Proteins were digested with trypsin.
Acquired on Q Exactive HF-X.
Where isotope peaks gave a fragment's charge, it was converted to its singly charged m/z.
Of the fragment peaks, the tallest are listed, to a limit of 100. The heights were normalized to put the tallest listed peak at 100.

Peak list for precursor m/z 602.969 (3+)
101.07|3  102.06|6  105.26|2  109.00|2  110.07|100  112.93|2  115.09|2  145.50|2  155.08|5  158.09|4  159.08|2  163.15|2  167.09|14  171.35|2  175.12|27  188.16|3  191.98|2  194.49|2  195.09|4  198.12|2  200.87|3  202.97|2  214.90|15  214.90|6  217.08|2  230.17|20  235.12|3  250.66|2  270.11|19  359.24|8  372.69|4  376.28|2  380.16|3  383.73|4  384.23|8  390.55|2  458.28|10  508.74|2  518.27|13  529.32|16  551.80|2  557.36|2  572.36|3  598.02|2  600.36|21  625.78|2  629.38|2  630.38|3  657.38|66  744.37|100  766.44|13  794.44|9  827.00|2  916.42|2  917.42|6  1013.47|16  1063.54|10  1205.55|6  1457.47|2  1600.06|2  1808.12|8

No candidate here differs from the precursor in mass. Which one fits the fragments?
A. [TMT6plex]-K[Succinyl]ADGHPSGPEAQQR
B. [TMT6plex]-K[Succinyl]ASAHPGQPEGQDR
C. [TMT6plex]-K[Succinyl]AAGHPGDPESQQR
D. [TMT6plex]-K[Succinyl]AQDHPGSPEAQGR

C, i.e. [TMT6plex]-K[Succinyl]AAGHPGDPESQQR. In terms of matched b and y ions, the counts are 3 for A, 3 for B, 12 for C and 7 for D.

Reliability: 0.90
Peak assignments: 744.37 [y(6)] | 110.07 [immonium H] | 657.38 [b(4)] | 175.12 [y(1)] | 600.36 [b(3)] | 230.17 [tag ion] | 270.11 [int. PGD] | 529.32 [b(2)] | 1013.47 [y(9)] | 167.09 [int. GH-CO] | 518.27 [y(4)] | 766.44 [a(5)] | 1063.54 [b(8)] | 458.28 [b(1)] | 794.44 [b(5)] | 102.06 [immonium E] | 155.08 [int. PG] | 158.09 [y(1)-NH3] | 195.09 [int. GH] | 372.69 [y(6)++] | 235.12 [int. HP] | 101.07 [immonium Q] | 572.36 [a(3)] | 916.42 [y(8)] | 217.08 [int. ES] | 629.38 [a(4)]